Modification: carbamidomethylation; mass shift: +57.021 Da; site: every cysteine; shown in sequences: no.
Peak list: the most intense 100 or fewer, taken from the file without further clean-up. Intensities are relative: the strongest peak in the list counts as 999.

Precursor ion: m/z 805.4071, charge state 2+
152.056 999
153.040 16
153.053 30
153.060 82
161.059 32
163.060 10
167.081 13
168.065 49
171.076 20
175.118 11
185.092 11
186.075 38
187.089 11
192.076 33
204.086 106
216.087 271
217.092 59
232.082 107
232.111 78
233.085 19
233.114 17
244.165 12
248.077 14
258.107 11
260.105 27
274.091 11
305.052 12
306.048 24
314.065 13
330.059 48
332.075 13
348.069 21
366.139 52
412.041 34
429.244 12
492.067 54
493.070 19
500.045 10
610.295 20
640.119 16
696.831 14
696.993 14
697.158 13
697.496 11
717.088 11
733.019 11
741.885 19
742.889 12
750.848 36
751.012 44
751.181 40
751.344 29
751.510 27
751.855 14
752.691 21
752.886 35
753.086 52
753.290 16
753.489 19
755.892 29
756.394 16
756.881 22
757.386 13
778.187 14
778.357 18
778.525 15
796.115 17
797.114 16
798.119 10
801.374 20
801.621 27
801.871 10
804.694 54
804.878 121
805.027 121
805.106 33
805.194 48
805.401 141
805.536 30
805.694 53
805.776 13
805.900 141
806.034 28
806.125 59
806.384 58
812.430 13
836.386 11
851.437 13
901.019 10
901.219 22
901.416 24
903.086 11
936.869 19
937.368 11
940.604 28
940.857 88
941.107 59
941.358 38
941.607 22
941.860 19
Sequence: PPPHGDLGAPQNPNAK 0.45; or GGSRATYTQATQNVR 0.05; or something unlisted 0.50
Precursor neutral mass: 1608.800 Da
Fragment ions (first sequence): y_4 (429.244); y_15 2+ (756.881); b_14 2+ (696.831); y_15 2+ M+1 (757.386)

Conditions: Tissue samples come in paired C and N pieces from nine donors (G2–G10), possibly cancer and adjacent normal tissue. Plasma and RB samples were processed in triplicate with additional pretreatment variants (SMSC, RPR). Proteins were cut into peptides with trypsin. Fragmentation used: HCD.